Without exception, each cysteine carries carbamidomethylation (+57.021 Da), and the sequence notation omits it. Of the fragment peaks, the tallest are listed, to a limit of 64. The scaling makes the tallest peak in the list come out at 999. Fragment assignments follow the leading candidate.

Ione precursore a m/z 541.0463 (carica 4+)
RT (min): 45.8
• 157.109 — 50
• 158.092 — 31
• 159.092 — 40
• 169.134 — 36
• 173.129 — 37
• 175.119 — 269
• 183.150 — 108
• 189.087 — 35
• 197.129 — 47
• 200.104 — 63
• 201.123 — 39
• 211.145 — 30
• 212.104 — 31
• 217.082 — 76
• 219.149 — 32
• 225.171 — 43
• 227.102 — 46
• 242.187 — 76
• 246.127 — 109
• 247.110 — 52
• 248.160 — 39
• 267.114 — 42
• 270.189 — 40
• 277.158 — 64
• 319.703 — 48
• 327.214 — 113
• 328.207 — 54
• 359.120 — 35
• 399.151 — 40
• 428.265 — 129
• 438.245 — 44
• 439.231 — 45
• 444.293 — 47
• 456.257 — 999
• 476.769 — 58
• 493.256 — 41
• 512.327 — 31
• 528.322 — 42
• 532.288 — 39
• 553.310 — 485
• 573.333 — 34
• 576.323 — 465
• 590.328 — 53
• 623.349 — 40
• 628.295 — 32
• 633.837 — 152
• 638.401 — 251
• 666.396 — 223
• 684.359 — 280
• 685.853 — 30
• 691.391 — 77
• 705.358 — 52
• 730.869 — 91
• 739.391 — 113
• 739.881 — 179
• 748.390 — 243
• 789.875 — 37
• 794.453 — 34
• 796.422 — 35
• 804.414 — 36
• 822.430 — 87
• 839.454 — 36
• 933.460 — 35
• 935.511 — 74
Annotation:
175.119	y1 +R
839.454	y6
476.769	y7 2+ +L
576.323	y9 2+ +AQ
633.837	y10 2+ +D
684.359	y11 2+ +T
748.390	y12 2+ +Q
270.189	b2 +RI
327.214	b3 +G
456.257	b4 +E
553.310	b5 +P
277.158	b5 2+
666.396	b6 +I
794.453	b7 +Q
157.109	y1-H2O
158.092	y1-NH3
528.322	y4-NH3
691.391	y5-NH3
822.430	y6-NH3
935.511	y7-NH3
739.391	y12-H2O 2+
739.881	y12-NH3 2+
796.422	y13-NH3 2+
438.245	b4-H2O
439.231	b4-NH3
428.265	a4
638.401	a6
183.150	internal PI-CO
189.087	internal TD-CO
200.104	internal AQ
211.145	internal PI
217.082	internal TD
227.102	internal EP
Ranking:
1. RIGEPIQTDAQLMYTLRR	confident
Modifications: none
Elemental formula: C93H157N29O28S
Theoretical neutral mass: 2160.1474 Da
Residues whose order the peaks leave open: R1-I2, A10-Q11, M13-R17

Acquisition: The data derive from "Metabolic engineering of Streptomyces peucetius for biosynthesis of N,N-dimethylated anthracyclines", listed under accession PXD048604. The sample analysed here came from Streptomyces peucetius subsp. caesius. The peptides come from proteins digested with trypsin. MS/MS on Q Exactive HF, fragmentation by HCD.